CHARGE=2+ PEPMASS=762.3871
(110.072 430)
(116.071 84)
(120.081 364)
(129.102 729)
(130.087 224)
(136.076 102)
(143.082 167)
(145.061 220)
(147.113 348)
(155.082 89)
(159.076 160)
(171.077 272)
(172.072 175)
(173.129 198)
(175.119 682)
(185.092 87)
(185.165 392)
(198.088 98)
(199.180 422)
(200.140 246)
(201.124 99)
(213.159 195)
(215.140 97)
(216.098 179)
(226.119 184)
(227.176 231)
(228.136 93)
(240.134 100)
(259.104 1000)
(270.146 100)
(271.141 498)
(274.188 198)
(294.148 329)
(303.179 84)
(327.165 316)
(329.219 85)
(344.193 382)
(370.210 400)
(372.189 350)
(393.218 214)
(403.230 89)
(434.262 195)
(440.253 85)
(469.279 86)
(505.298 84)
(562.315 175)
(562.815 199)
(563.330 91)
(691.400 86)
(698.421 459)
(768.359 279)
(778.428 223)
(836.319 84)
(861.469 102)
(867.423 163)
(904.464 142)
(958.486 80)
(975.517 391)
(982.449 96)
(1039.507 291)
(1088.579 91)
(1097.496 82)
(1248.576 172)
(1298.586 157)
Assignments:
y1 147.113
y4 434.262
y5 505.298
y7 691.400
y8 778.428
y10 1039.507
b2 145.061
b3 259.104
b4 372.189
y1-18 129.102
y1-17 130.087
y3-18 329.219
y9-64 861.469
y10-64 975.517
a4 344.193
Candidate: SGNIINM[+15.9949]SSVASSLK
Reliability: 0.99
Mods: oxidation on M7; Molecular formula: C62H110N18O24S; Theoretical neutral mass: 1522.7661 Da; Precursor error: -4.2 ppm; Intensity explained: 32%; Cleavages seen: 9 of 14
Apparently also in the isolation window: LLTSQDVSYDEVR/2 at m/z 762.88, with y1 175.119, b2 227.176, y2 274.188, y3 403.230, y7 867.423, y8 982.449, y11 1298.586

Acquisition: Origin (species): Felis catus. Experimental condition: material: brain tissue; health: healthy. The peptides result from digestion with trypsin. Spectra were recorded on Q Exactive HF using HCD fragmentation.